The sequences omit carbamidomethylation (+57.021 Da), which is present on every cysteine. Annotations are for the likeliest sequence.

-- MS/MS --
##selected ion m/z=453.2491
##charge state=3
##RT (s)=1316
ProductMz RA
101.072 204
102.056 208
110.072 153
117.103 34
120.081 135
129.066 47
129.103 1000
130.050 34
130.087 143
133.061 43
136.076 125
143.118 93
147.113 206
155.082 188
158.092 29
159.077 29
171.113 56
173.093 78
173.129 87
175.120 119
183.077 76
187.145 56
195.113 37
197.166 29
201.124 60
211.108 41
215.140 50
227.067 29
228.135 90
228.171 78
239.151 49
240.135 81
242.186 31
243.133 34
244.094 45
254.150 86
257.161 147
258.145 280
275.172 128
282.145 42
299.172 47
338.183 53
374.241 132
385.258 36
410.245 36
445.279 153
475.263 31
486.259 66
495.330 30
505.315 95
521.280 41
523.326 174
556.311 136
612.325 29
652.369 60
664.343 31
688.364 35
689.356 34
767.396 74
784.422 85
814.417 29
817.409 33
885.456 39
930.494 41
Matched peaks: 101.07 [imm Q], 102.06 [a1], 129.10 [y1-H2O], 130.09 [y1-NH3], 147.11 [y1], 173.09 [a2], 183.08 [b2-H2O], 257.16 [y2-H2O], 258.15 [y2-NH3], 275.17 [y2], 282.15 [b3-H2O], 299.17 [int. QAV], 374.24 [y3], 410.25 [b4-H2O], 445.28 [y4], 486.26 [int. KLED], 521.28 [y9-NH3++], 523.33 [b5-H2O], 556.31 [y5-NH3], 652.37 [b6-H2O], 688.36 [y6], 767.40 [b7-H2O], 817.41 [y7], 930.49 [y8]
Peptide matches: {"EAVKLEDQAVQK": "99%"}
Monoisotopic mass: 1356.7249 Da
Intensity explained: 59%
Cleavages seen: 7 of 11
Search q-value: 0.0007
Measured neutral mass: 1356.725 Da
Order taken from the database: E1-K4, D7-Q8

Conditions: Enzymatic digestion was performed using trypsin. Acquisition details: instrument Q Exactive, fragmentation HCD.